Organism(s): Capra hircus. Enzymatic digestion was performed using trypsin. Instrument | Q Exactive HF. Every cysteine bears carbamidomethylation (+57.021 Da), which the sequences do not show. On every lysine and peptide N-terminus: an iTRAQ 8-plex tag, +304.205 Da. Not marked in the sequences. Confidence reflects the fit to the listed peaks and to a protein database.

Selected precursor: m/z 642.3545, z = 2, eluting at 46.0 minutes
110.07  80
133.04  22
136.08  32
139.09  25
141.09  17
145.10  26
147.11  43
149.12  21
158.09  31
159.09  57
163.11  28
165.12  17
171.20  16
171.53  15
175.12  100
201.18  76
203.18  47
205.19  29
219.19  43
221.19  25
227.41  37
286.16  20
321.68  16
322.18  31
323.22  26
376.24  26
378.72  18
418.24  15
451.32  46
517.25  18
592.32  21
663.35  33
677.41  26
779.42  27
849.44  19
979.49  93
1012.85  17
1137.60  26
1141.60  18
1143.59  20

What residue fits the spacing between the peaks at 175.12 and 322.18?
Spacing 147.06 -> phenylalanine (F), residue mass 147.07.

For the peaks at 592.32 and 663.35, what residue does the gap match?
The residue mass of alanine (A) is 71.04, which matches the gap of 71.03.

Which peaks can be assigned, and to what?
175.12	y_1
322.18	y_2
779.42	y_6
376.24	b_1
592.32	b_3
663.35	b_4
849.44	b_5
158.09	y_1-NH3
418.24	y_3-NH3
159.09	Imm-W

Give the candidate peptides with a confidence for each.
  AESAWLFR - firm, 99%

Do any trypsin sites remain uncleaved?
No missed cleavages.

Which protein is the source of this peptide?
Sodium/hydrogen exchanger (SLC9A6, A0A452DKK3), residues 562 to 569.